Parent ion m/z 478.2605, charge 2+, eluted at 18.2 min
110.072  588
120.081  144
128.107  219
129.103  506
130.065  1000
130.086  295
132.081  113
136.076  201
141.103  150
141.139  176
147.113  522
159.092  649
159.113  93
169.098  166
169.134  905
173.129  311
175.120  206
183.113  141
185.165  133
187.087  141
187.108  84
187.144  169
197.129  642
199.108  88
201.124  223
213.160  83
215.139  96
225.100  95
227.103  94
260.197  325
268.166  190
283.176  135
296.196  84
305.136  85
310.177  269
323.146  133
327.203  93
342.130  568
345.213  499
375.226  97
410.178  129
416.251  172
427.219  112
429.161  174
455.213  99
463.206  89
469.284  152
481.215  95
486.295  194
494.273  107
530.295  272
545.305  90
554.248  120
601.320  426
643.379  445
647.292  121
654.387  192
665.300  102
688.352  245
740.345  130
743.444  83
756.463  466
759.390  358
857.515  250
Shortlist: {"(+26)-VAASPEDIK": "85%"}
Modified residues: an acetaldehyde adduct on the N-terminus
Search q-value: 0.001
From protein: Small ribosomal subunit protein mS27 (MRPS27, Q92552)
Position in protein: 266-274
Organism: Homo sapiens
Observed mass: 954.506 Da
What each peak is: {"y(1)-H2O": 129.103, "y(1)-NH3": 130.086, "y(1)": 147.113, "a(2)": 169.134, "b(2)": 197.129, "y(2)": 260.197, "b(3)": 268.166, "PED internal": 342.130, "y(3)": 375.226, "SPED internal": 429.161, "PEDI internal": 455.213, "y(5)": 601.320, "y(6)": 688.352, "y(7)": 759.390}

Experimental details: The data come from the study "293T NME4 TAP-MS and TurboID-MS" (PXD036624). This sample is of Homo sapiens origin. Experimental condition: strain: HEK293T; material: cells; treatment: bait: NME4. Protease used: trypsin. Instrument: Q Exactive HF (fragmentation by HCD).